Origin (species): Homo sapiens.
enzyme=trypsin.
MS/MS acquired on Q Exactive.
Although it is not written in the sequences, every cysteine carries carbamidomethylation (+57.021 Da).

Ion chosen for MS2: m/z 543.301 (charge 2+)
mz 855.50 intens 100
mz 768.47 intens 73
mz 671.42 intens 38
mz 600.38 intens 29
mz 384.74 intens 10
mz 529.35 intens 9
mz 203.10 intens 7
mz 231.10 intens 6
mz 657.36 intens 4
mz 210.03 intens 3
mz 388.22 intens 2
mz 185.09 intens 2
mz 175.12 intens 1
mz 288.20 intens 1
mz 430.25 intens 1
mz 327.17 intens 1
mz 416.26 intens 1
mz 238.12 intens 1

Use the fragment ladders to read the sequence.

The precursor ion (m/z 543.301, charge 2+) has a neutral mass of 1084.587 Da.

The y ions, taken from the C-terminus, build up from water plus a proton (19.018):
y1 175.12: +156.10 = R
y2 288.20: +113.08 = L/I
y3 416.26: +128.06 = Q
y4 529.35: +113.09 = L/I
y5 600.38: +71.03 = A
y6 671.42: +71.04 = A
y7 768.47: +97.05 = P
y8 855.50: +87.03 = S
Going from the last y ion to the whole peptide (MH+): 230.09 = a gap that could be E + T, or M + V

Combined: <230.09>SPAALQLR. These steps give only the mass of each gap. L stands for leucine or isoleucine, which have the same mass.

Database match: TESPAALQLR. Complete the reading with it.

TE weighs 230.090, for the gap of 230.09.
The peptide's calculated mass is 1084.588 Da.

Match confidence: 99%
Annotation:
175.12	y1+
185.09	SP internal
203.10	a2+
231.10	b2+
288.20	y2+
327.17	SPAA internal
384.74	y7++
416.26	y3+
529.35	y4+
600.38	y5+
671.42	y6+
768.47	y7+
855.50	y8+